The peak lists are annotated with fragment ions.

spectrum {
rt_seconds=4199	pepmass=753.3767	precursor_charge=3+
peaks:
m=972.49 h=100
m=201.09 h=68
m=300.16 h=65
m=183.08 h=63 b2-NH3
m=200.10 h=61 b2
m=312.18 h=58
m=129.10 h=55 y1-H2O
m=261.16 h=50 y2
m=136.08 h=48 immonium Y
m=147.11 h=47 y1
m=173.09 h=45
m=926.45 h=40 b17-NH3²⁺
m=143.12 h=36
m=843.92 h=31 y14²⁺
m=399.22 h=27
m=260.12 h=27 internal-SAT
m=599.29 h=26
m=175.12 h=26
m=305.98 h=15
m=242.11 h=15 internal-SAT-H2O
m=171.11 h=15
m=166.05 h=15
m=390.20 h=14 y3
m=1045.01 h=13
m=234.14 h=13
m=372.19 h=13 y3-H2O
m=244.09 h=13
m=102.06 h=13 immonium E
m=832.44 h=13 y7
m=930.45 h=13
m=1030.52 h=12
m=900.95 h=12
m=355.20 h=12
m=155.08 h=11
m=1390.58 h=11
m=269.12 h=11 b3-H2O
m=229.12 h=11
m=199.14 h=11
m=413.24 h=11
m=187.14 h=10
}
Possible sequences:
1. AQSATIYSFDVDKTDLIENK (fairly high)
Modifications: none | Elemental formula: C99H156N24O36 | Calculated monoisotopic mass: 2257.1114 Da | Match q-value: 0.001 | Neutral mass: 2257.108 Da

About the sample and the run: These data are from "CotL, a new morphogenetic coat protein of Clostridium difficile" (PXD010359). Biological source: Clostridioides difficile 630. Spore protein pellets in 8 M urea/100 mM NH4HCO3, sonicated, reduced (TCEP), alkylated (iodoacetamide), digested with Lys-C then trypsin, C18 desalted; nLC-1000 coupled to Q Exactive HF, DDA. Conditions of this sample: strain: 630; material: spores; extract: total spore proteins, urea 8 M. Protein digestion was performed with trypsin. Instrument used: Q Exactive HF. Fragmentation used: HCD.